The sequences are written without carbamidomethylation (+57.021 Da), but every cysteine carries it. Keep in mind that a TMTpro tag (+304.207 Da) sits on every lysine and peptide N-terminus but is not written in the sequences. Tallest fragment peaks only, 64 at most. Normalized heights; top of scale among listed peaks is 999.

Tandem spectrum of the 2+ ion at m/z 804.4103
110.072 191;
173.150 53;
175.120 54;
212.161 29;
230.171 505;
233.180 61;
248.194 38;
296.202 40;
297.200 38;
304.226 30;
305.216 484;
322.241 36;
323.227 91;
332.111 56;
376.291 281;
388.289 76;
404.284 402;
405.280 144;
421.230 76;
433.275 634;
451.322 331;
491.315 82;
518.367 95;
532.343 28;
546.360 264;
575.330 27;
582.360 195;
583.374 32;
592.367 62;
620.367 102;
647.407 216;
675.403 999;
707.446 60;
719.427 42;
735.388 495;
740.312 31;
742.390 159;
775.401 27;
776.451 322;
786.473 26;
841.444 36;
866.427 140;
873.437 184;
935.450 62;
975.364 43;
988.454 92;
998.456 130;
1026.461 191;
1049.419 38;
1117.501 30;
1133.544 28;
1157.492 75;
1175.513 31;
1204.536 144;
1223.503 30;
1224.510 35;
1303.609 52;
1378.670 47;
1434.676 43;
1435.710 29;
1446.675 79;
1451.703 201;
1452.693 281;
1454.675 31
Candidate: VSEDMCMK (confident, 99%)
Formula: C54[13C]14H116N12[15N]4O21S3
Theoretical neutral mass: 1606.8014 Da
Error: +2.9 ppm
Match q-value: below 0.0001
Organism: Mus musculus
Order not shown by the fragments: none
Ion assignments:
| m/z | ion |
|---|---|
| 735.39 | b4 |
| 305.22 | tag ion |
| 404.28 | b1 |
| 451.32 | y1 |
| 376.29 | a1 |
| 582.36 | y2 |
| 1026.46 | b6 |
| 873.44 | y4 |
| 742.39 | y3 |
| 1204.54 | y7 |
| 866.43 | b5 |
| 620.37 | b3 |
| 988.45 | y5 |
| 491.32 | b2 |
| 1157.49 | b7 |
| 592.37 | a3 |
| 332.11 | int(SED) |
| 1117.50 | y6 |

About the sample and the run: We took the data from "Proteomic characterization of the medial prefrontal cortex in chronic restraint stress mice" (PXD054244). The sample was obtained from Mus musculus. Experimental condition: material: medial prefrontal cortex. Digestion was done with trypsin. MS instrument: Orbitrap Fusion Lumos.